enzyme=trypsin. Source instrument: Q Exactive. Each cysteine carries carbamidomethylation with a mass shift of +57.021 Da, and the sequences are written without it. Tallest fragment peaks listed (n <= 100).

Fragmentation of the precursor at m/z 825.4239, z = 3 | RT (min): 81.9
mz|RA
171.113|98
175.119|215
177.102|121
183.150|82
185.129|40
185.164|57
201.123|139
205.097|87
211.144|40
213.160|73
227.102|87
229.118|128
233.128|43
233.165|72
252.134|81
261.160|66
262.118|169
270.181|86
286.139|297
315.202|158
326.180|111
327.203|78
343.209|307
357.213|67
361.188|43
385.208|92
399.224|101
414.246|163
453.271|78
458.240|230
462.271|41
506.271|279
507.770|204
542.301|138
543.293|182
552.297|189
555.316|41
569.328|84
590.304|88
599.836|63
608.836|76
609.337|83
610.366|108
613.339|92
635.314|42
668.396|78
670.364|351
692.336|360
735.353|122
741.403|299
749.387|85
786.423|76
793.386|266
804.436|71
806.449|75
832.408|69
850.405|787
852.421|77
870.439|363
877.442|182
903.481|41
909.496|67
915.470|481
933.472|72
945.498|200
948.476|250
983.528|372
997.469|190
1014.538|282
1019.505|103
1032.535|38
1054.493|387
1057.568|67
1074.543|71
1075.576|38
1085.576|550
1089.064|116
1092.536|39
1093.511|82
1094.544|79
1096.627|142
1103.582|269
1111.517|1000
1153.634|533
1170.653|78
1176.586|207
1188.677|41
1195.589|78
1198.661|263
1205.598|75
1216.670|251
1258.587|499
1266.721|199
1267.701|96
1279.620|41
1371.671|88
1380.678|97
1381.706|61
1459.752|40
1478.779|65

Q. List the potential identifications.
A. EPAPGRPVEVALFGGFGTGEYPAR
Estimated confidence: 0.99

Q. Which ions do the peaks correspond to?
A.
* 171.113 = int. VA
* 175.119 = y1
* 177.102 = int. FG-CO
* 185.129 = int. AL
* 201.123 = int. VE-CO
* 205.097 = int. FG
* 227.102 = b2
* 229.118 = int. VE
* 233.165 = int. LF-CO
* 261.160 = int. LF
* 262.118 = int. FGG
* 326.180 = y3-NH3
* 343.209 = y3
* 399.224 = int. VEVA
* 458.240 = b9-H2O²⁺
* 506.271 = y4
* 507.770 = b10-H2O²⁺
* 543.293 = b11-H2O²⁺
* 552.297 = b11²⁺
* 590.304 = b6-H2O
* 599.836 = b12-H2O²⁺
* 608.836 = b12²⁺
* 609.337 = b12²⁺+i
* 635.314 = y5
* 692.336 = y6
* 786.423 = b8-H2O
* 793.386 = y7
* 804.436 = b8
* 850.405 = y8
* 915.470 = b9-H2O
* 933.472 = b9
* 997.469 = y9
* 1014.538 = b10-H2O
* 1032.535 = b10
* 1054.493 = y10
* 1085.576 = b11-H2O
* 1089.064 = y21²⁺
* 1093.511 = y11-H2O
* 1103.582 = b11
* 1111.517 = y11
* 1188.677 = a12
* 1198.661 = b12-H2O
* 1216.670 = b12
* 1258.587 = y12
* 1371.671 = y13
* 1459.752 = b15-H2O
Looks chimeric with: AAELLGIDVSTIHRR (2+), giving b4 385.208, b6 555.316, b7 668.396, y9 1096.627, y11 1266.721